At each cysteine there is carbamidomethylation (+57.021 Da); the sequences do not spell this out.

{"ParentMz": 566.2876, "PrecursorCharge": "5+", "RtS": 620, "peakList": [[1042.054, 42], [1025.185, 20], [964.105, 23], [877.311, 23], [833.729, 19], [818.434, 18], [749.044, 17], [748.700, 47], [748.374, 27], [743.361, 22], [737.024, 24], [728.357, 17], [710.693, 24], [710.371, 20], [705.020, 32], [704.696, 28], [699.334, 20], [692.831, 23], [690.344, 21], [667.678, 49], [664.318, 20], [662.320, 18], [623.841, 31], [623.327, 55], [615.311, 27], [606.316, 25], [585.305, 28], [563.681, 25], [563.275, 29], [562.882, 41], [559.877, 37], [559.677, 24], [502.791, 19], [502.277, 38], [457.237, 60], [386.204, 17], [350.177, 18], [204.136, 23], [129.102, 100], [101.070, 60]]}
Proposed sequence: KAEGAQNQGQKGEGAQNQGKKTEGAQGK [90%]
Modifications: none; Molecular formula: C113H191N41O44; Calculated mass: 2826.3969 Da; Intensity explained: 51%; Cleavages seen: 11 of 27; From protein: Ribosome-binding protein 1 (RRBP1, Q9P2E9); Location: 501-528; Protein's organism: Homo sapiens; Residues the ladder does not order: K1-G4, G9-K11, G12-Q16, N17-Q18, G19-K20, T22-Q26, G27-K28
Peak annotations: 204.136: y2, 690.344: y7, 818.434: y8, 502.277: y10²⁺, 623.327: y12²⁺, 563.275: y17³⁺, 667.678: y20³⁺, 710.371: y21³⁺, 748.374: y22³⁺, 386.204: b4, 457.237: b5, 585.305: b6, 699.334: b7, 350.177: b7²⁺, 129.102: y1-H2O, 562.882: prec-NH3⁵⁺, 101.070: imm Q

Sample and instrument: organism=Homo sapiens. The protein sample was treated with trypsin for digestion. Fragmentation by HCD.